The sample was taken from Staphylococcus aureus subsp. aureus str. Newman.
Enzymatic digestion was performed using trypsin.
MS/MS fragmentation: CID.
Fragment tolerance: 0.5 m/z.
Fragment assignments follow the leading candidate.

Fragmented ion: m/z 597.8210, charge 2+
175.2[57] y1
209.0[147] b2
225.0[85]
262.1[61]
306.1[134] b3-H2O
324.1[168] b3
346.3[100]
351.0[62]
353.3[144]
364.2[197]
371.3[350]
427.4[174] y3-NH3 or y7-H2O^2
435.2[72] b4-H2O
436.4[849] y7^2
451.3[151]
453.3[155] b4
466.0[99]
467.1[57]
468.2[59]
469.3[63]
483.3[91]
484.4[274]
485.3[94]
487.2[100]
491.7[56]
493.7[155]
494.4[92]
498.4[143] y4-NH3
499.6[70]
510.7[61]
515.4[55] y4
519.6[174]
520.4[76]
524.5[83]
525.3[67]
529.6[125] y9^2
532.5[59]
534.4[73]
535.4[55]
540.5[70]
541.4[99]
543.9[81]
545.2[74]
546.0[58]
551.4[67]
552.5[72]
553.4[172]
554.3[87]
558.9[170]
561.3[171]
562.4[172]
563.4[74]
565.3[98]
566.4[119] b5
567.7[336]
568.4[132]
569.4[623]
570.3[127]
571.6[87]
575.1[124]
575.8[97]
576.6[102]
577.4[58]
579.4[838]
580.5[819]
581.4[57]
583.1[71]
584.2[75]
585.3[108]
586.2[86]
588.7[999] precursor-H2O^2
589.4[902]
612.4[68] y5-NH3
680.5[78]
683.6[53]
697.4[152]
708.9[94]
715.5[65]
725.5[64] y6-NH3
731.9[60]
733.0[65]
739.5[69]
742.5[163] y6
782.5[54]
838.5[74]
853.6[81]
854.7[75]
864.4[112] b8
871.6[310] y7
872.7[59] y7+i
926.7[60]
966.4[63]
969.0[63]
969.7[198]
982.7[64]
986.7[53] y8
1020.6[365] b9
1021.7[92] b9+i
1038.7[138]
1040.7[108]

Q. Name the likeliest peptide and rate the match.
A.
1. HADELNAIRR, probability 99%